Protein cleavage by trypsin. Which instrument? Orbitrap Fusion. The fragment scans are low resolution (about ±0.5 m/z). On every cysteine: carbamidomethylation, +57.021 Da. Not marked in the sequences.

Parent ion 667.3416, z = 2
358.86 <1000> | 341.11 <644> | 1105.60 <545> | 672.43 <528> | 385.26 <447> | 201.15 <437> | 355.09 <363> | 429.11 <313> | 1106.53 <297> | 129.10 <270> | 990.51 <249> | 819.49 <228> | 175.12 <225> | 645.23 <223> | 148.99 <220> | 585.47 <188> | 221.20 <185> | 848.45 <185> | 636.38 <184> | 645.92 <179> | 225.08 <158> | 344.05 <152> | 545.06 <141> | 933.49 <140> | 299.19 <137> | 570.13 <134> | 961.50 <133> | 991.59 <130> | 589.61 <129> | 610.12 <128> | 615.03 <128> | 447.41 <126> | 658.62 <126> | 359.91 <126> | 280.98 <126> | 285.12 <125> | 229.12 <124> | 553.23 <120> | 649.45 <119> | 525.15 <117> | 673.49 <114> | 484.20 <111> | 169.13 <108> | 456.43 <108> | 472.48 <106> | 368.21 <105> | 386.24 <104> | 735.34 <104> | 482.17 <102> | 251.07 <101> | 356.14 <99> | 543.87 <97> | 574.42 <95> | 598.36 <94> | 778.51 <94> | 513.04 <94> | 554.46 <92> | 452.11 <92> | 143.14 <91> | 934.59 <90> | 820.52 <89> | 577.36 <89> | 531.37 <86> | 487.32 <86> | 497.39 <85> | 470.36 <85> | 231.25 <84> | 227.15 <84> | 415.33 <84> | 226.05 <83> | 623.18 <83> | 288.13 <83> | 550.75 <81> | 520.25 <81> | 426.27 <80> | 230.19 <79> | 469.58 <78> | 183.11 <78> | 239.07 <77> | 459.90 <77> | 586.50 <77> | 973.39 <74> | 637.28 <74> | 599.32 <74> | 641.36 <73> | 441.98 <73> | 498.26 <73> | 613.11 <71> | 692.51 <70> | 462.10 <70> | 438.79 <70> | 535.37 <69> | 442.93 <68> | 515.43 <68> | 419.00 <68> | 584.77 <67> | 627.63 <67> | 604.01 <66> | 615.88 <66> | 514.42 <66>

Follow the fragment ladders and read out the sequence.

Neutral mass 1332.669 Da (precursor m/z 667.3416, 2+).

y ions, from the C-terminus, starting at water plus a proton (19.018):
y1 175.12: +156.10 = R
y2 288.13: +113.01 = L/I
y3 385.26: +97.13 = P
y4 484.20: +98.94 = V
y5 585.47: +101.27 = T
y6 672.43: +86.96 = S
y7 819.49: +147.06 = F
y8 933.49: +114.00 = N
y9 990.51: +57.02 = G
y10 1105.60: +115.09 = D
Mass difference, last y ion to MH+: 228.08 = a gap that could be D + L/I, or E + V, or M + P, or N + N

For the b series, read from the N-terminus and start from a proton (1.007):
b2 229.12: +228.11 = a gap that could be D + L/I, or E + V, or M + P, or N + N
b3 344.05: +114.93 = D

These singly charged ions give only part of the sequence: {228.11}DGNFSTVPLR. Each L may be isoleucine.

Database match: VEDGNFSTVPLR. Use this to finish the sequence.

Gap 228.11 -> VE (228.111)
Peptide mass: 1332.667 Da (calculated).

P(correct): 99%
What each peak is: y1 = 175.12; a2 = 201.15; b2 = 229.12; y2 = 288.13; b3 = 344.05; y3-NH3 = 368.21; y3 = 385.26; y3 isotope = 386.24; y4 = 484.20; y5 = 585.47; y5 isotope = 586.50; b6-NH3 = 645.23; prec-H2O++ = 658.62; y6 = 672.43; y6 isotope = 673.49; y7 = 819.49; y7 isotope = 820.52; y8 = 933.49; y8 isotope = 934.59; y9 = 990.51; y9 isotope = 991.59; y10 = 1105.60; y10 isotope = 1106.53